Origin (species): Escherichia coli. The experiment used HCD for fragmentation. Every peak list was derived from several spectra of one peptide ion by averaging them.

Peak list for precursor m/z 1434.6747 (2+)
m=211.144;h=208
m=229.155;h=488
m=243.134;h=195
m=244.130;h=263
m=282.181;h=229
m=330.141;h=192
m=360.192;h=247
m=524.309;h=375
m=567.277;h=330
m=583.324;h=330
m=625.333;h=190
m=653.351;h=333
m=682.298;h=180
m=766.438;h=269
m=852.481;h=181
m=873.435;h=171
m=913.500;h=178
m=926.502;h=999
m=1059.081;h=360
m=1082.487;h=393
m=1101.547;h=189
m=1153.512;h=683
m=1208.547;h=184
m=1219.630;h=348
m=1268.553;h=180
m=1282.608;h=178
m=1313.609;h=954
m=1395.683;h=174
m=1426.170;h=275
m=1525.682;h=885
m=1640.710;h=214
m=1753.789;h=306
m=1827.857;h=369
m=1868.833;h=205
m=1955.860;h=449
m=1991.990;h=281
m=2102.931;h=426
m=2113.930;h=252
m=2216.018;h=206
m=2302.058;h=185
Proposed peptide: IEPIAELFSDLDGSIDAREDDYEQK
Estimated probability: 99%
Mods: none
Elemental formula: C124H190N30O48
Matched intensity: 60%
Cleavages seen: 15 of 24
Source protein: Iron uptake system component EfeO (efeO, P0AB24)
Position in protein: 183-207
Residues the ladder does not order: I1-E2, P3-I4, G13-I15, R18-D20, Y22-K25
Identified fragments:
y(4): 567.277
y(5): 682.298
y(8): 1082.487
y(9): 1153.512
y(10): 1268.553
y(13): 1525.682
y(14): 1640.710
y(15): 1753.789
y(16): 1868.833
y(17): 1955.860
y(18): 2102.931
y(19): 2216.018
y(21)^2+: 1208.547
y(23)^2+: 1313.609
b(2): 243.134
b(5): 524.309
b(6): 653.351
b(7): 766.438
b(8): 913.500
b(21): 2302.058
prec-NH3^2+: 1426.170
internal PI: 211.144
internal PIA: 282.181